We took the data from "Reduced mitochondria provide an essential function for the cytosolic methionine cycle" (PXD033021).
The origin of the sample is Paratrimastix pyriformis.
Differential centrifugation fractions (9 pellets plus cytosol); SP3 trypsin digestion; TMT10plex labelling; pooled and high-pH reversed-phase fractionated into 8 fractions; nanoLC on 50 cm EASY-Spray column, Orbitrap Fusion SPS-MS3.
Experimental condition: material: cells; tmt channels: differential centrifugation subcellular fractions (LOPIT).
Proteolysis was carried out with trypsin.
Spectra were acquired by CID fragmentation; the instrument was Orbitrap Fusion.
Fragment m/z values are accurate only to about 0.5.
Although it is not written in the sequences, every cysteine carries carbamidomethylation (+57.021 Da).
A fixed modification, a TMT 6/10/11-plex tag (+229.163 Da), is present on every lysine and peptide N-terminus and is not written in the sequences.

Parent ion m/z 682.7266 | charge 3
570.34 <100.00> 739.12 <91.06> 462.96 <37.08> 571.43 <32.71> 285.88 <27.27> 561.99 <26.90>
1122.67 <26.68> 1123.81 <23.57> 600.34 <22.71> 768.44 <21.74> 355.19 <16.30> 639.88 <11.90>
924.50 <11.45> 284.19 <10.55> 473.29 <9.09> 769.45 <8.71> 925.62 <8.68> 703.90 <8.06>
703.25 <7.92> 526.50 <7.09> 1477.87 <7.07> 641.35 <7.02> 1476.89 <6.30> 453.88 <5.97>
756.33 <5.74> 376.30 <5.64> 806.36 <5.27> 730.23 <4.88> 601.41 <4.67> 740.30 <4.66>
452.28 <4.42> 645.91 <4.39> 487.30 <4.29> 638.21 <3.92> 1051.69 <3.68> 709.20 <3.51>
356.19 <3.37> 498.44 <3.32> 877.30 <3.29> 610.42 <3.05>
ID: SAVLPAPADAPADAPPK [0.99]
Modified residues: only the fixed ones
Theoretical neutral mass: 2045.1563 Da
Precursor mass error: +0.8 ppm
Bonds covered: 11 of 16
Observed mass: 2045.158 Da
Stretches of unproven order: S1-V3, P5-A6, P7-D9
Fragment ions: 285.88 y3(2+), 376.30 y1, 462.96 y7(2+), 473.29 y2, 487.30 b3, 498.44 y8(2+), 526.50 b9(2+), 561.99 b10(2+), 570.34 y3, 571.43 y3 iso1, 600.34 b4, 610.42 b11(2+), 639.88 y11(2+), 641.35 y4, 645.91 b12(2+), 703.25 b13(2+), 739.12 b14(2+), 756.33 y5, 768.44 b6, 769.45 b6 iso1, 924.50 y7, 925.62 y7 iso1, 1051.69 b9, 1122.67 b10, 1123.81 b10 iso1, 1476.89 b14, 1477.87 b14 iso1